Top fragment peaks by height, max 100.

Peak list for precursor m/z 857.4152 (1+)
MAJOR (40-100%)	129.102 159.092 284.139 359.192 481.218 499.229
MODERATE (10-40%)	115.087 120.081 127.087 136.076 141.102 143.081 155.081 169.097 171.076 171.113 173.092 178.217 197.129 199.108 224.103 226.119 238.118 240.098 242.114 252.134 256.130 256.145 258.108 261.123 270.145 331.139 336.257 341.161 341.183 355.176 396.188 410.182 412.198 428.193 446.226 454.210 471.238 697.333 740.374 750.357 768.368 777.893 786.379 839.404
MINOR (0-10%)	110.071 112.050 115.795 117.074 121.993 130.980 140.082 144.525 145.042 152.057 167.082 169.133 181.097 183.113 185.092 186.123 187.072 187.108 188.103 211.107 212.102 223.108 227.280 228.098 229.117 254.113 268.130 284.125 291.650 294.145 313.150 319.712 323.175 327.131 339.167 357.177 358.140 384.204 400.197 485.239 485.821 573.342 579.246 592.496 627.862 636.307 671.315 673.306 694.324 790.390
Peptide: APWGSPTAA
Assignment confidence: 99%
Also possible: none found
Modified residues: none
Chemical formula: C39H56N10O12
Calculated monoisotopic mass: 856.4079 Da
Intensity explained: 45%
Protein: Alpha-(1,3)-fucosyltransferase 4 (FUT4, P22083)
Protein's organism: Homo sapiens
Precursor neutral mass: 856.408 Da
Assigned peaks: a2+ (141.102), y2-H2O+ (143.081), Imm-W (159.092), b2+ (169.097), int(GSP-H2O) (224.103), int(GSP) (242.114), int(PTA-H2O) (252.134), int(PTA) (270.145), int(WGS) (331.139), int(PWG) (341.161), y4-H2O+ (341.183), b3+ (355.176), int(SPTA) (357.177), y4+ (359.192), a4+ (384.204), b4+ (412.198), int(PWGS) (428.193), y5+ (446.226), a5+ (471.238), b5-H2O+ (481.218), y6-H2O+ (485.239), b5+ (499.229), y7-H2O+ (671.315), b7+ (697.333), a8+ (740.374), b8-H2O+ (750.357), b8+ (768.368), y8+ (786.379), precursor-H2O+ (839.404)

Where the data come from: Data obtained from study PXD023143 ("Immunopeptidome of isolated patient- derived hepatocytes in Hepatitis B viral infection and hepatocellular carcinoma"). The sample analysed here came from Homo sapiens. Keep in mind that nobody digested this sample with a protease before measuring it. Note that the data were acquired on Orbitrap Fusion Lumos with HCD fragmentation.